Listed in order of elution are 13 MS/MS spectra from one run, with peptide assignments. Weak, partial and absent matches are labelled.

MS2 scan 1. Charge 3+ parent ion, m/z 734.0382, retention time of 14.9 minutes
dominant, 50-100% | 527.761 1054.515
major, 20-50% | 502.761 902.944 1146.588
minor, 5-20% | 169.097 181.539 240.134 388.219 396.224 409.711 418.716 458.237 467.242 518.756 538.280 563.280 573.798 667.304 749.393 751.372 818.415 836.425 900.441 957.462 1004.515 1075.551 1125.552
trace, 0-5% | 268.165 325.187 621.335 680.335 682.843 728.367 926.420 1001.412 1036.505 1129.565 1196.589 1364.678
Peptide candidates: not identified
Precursor neutral mass: 2199.093 Da

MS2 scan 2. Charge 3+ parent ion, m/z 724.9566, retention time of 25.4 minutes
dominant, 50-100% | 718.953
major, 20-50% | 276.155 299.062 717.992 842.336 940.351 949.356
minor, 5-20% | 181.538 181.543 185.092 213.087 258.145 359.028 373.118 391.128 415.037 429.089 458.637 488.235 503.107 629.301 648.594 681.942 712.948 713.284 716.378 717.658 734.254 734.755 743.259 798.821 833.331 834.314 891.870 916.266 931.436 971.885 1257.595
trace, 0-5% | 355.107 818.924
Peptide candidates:
1. ETC[+57.0215]VSGEDPTQGADLSPDEK, carrying a calcium ion in place of two protons (+37.947 Da) at an undetermined site | toss-up, 40%
Precursor neutral mass: 2171.848 Da
Annotated peaks: 276.155 -> y2, 488.235 -> y4, 931.436 -> y9, 1257.595 -> y12, 629.301 -> y12++, 798.821 -> y15++, 842.336 -> y16++, 891.870 -> y17++, 971.885 -> y18++, 681.942 -> y19+++, 391.128 -> b3, 916.266 -> b8, 258.145 -> y2-H2O, 833.331 -> y16-H2O++, 213.087 -> b2-H2O, 373.118 -> b3-H2O, 718.953 -> precursor-H2O+++, 185.092 -> internal SP

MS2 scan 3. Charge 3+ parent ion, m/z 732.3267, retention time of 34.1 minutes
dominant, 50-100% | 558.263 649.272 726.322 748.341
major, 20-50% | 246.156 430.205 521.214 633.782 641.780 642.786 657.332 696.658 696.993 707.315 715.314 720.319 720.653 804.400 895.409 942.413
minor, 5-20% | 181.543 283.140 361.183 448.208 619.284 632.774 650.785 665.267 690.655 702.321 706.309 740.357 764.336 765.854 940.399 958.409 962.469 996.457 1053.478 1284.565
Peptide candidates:
1. GPQLFHM[+31.9898]DPSGTFVQC[+57.0215]DAR | likely, 80%
Precursor neutral mass: 2193.958 Da
Annotated peaks: 246.156 -> y2, 361.183 -> y3, 521.214 -> y4, 649.272 -> y5, 748.341 -> y6, 895.409 -> y7, 448.208 -> y7++, 996.457 -> y8, 1053.478 -> y9, 619.284 -> y11++, 283.140 -> b3, 958.409 -> b8, 650.785 -> b12++, 940.399 -> b8-H2O, 641.780 -> b12-H2O++, 715.314 -> b13-H2O++, 726.322 -> precursor-H2O+++

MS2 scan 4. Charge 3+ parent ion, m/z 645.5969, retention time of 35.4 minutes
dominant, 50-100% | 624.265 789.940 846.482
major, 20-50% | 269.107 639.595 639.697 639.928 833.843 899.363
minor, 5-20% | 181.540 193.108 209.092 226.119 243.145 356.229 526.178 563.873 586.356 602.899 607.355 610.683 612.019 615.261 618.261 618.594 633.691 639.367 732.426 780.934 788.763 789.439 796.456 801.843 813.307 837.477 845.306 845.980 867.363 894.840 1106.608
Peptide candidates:
1. HMSEFM[+15.9949]EC[+57.0215]NLNELVK + a calcium ion in place of two protons (+37.947 Da) (site open) | long shot, 25%
Precursor neutral mass: 1933.769 Da
Annotated peaks: 833.843 -> y13++, 899.363 -> y14++, 269.107 -> b2, 610.683 -> b9++, 788.763 -> b12++, 845.306 -> b13++, 894.840 -> b14++, 801.843 -> y13-CH4SO++, 867.363 -> y14-CH4SO++, 624.265 -> precursor-CH4SO+++, 639.595 -> precursor-H2O+++, 639.928 -> precursor-NH3+++

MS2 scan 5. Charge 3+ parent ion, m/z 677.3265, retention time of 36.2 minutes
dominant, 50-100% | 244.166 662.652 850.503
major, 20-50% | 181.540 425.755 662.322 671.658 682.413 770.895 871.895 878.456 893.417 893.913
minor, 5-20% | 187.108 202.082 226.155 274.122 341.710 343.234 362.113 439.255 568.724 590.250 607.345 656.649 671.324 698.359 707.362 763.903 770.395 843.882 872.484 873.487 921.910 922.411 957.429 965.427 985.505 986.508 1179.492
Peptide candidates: no confident match
Precursor neutral mass: 2028.958 Da

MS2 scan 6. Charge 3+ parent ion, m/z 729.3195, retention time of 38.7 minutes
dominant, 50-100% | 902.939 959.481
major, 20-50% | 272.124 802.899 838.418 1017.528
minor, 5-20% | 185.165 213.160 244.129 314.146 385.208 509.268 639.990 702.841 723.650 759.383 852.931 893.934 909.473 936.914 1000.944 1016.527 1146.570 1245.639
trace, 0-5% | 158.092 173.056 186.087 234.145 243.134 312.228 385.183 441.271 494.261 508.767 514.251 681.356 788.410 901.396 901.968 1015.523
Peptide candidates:
1. NAQAIEDMVGYAQETQHEK, carrying an aluminium ion in place of three protons (+23.958 Da) at an undetermined site | toss-up, 40%
Precursor neutral mass: 2184.937 Da
Annotated peaks: 901.396 -> y15++, 936.914 -> y16++, 1000.944 -> y17++, 186.087 -> b2, 314.146 -> b3, 385.183 -> b4, 158.092 -> a2, 723.650 -> precursor-NH3+++

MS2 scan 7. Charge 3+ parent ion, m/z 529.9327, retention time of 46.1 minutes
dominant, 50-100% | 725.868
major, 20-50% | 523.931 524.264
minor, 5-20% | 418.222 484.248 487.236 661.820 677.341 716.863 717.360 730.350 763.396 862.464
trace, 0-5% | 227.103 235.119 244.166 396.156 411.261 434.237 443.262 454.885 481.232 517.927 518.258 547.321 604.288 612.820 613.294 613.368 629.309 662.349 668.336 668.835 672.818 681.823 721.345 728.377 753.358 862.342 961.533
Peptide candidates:
1. HPELFEALGIAQPK, carrying a calcium ion in place of two protons (+37.947 Da) at an undetermined site | very likely, 90%
Source protein: 26S proteasome regulatory subunit 8 (PSMC5, P62195)
Precursor neutral mass: 1586.776 Da
Annotated peaks: 244.166 -> y2, 443.262 -> y4, 613.368 -> y6, 612.820 -> y11++, 677.341 -> y12++, 725.868 -> y13++, 484.248 -> y13+++, 235.119 -> b2, 396.156 -> b6++, 862.342 -> b7, 672.818 -> b12++, 721.345 -> b13++, 668.336 -> y12-H2O++, 668.835 -> y12-NH3++, 716.863 -> y13-H2O++, 717.360 -> y13-NH3++, 523.931 -> precursor-H2O+++, 524.264 -> precursor-NH3+++, 227.103 -> internal PE

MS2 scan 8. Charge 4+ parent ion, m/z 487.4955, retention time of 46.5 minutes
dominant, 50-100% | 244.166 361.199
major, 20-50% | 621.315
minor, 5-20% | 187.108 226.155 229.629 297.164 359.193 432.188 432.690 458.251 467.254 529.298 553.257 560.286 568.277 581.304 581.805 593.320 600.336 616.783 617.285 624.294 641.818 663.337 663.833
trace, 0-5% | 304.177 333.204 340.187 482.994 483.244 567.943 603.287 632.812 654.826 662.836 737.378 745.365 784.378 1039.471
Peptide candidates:
1. RFGPYYTEPVIAGLDPK plus an aluminium ion in place of three protons (+23.958 Da), site not determined | very likely, 90%
Source protein: Proteasome subunit beta type-3 (PSMB3, P49720)
Precursor neutral mass: 1945.953 Da
Annotated peaks: 244.166 -> y2, 553.257 -> y5, 624.294 -> y6, 737.378 -> y7, 467.254 -> y9++, 663.833 -> y12++, 745.365 -> y13++, 304.177 -> b2, 361.199 -> b3, 458.251 -> b4, 229.629 -> b4++, 621.315 -> b5, 784.378 -> b6, 226.155 -> y2-H2O, 654.826 -> y12-H2O++, 333.204 -> a3, 593.320 -> a5, 482.994 -> precursor-H2O++++, 483.244 -> precursor-NH3++++

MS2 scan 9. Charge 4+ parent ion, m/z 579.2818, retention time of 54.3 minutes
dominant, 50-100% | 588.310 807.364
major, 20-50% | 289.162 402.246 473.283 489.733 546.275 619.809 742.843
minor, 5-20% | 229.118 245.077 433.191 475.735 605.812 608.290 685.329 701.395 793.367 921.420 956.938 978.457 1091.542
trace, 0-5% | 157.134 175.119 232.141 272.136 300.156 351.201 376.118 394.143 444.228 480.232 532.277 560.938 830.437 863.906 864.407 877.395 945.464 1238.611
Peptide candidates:
1. ARDHQPC[+57.0215]IIFMDEIDAIGGR | near certain, 99%
PTMs: carbamidomethylation on C7
Chemical formula: C98H156N30O31S2
Precursor mass error: -0.6 ppm
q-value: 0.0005
Source protein: 26S proteasome regulatory subunit 10B (PSMC6, P62333)
Precursor neutral mass: 2313.098 Da
Termini: one end was not made by the enzyme
Annotated peaks: 175.119 -> y1, 232.141 -> y2, 289.162 -> y3, 402.246 -> y4, 473.283 -> y5, 588.310 -> y6, 701.395 -> y7, 351.201 -> y7++, 830.437 -> y8, 945.464 -> y9, 480.232 -> b4, 608.290 -> b5, 433.191 -> b7++, 978.457 -> b8, 489.733 -> b8++, 1091.542 -> b9, 546.275 -> b9++, 1238.611 -> b10, 619.809 -> b10++, 685.329 -> b11++, 742.843 -> b12++, 807.364 -> b13++, 863.906 -> b14++, 921.420 -> b15++, 956.938 -> b16++, 272.136 -> y3-NH3, 229.118 -> internal ID, 245.077 -> internal DE, 300.156 -> internal IDA, 376.118 -> internal MDE, 394.143 -> internal FMD, 864.407 -> b14++ isotope

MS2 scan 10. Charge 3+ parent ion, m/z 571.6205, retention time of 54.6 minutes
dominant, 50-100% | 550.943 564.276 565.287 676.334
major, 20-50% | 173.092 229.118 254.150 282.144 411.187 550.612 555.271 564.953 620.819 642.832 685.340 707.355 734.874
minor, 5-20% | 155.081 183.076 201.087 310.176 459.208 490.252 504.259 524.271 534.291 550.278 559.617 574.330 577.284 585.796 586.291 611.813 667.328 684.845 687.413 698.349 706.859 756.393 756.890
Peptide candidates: unidentified
Precursor neutral mass: 1711.840 Da

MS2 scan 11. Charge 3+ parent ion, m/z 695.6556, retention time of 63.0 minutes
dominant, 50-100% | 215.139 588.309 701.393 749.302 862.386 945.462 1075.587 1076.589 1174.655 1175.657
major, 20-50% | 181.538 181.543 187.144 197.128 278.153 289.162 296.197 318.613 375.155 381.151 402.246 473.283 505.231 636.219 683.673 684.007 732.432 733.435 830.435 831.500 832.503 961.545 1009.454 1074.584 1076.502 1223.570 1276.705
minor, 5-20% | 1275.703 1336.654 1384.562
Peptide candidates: none found
Precursor neutral mass: 2083.945 Da

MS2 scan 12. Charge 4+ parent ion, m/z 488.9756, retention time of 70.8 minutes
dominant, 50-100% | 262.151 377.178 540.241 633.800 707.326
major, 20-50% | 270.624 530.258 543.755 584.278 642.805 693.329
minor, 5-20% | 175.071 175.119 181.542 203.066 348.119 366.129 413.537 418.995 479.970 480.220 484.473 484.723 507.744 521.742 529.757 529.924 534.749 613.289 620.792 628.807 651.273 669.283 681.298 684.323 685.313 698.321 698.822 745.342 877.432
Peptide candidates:
1. DSYLILETLPTEYDSR with a calcium ion in place of two protons (+37.947 Da); the site is not settled | very likely, 90%
Source protein: 26S proteasome regulatory subunit 6A (PSMC3, P17980)
Precursor neutral mass: 1951.873 Da
Annotated peaks: 175.119 -> y1, 262.151 -> y2, 377.178 -> y3, 540.241 -> y4, 270.624 -> y4++, 669.283 -> y5, 681.298 -> y11++, 203.066 -> b2, 366.129 -> b3, 651.273 -> y5-H2O, 348.119 -> b3-H2O, 175.071 -> a2, 484.473 -> precursor-H2O++++, 484.723 -> precursor-NH3++++

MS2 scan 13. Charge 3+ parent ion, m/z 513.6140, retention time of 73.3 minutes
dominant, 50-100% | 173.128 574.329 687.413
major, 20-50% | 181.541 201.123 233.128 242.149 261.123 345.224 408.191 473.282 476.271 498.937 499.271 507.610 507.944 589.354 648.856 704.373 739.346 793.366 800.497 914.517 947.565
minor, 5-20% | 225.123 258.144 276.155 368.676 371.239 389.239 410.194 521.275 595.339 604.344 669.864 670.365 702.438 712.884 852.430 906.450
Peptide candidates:
1. LQEVIETLLSLEK, carrying an aluminium ion in place of three protons (+23.958 Da) at an undetermined site | very likely, 90%
Source protein: 26S proteasome non-ATPase regulatory subunit 12 (PSMD12, O00232)
Precursor neutral mass: 1537.820 Da
Annotated peaks: 276.155 -> y2, 389.239 -> y3, 476.271 -> y4, 589.354 -> y5, 702.438 -> y6, 242.149 -> b2, 258.144 -> y2-H2O, 914.517 -> y8-H2O, 704.373 -> y12-H2O++, 225.123 -> b2-NH3, 507.610 -> precursor-H2O+++, 507.944 -> precursor-H2O+++ isotope
Apparently also in the isolation window: SLMPYFLLTQAVR (3+), giving 201.123 -> b2, 345.224 -> y3, 473.282 -> y4, 574.329 -> y5, 687.413 -> y6, 739.346 -> b6, 800.497 -> y7, 852.430 -> b7, 947.565 -> y8

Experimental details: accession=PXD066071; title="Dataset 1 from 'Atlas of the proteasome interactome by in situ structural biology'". Taxon: Homo sapiens. The sample: treatment: in situ SDA crosslinking with UV; fraction: SEC fraction 8. The proteins were cleaved with trypsin. Acquisition was done on Orbitrap Eclipse.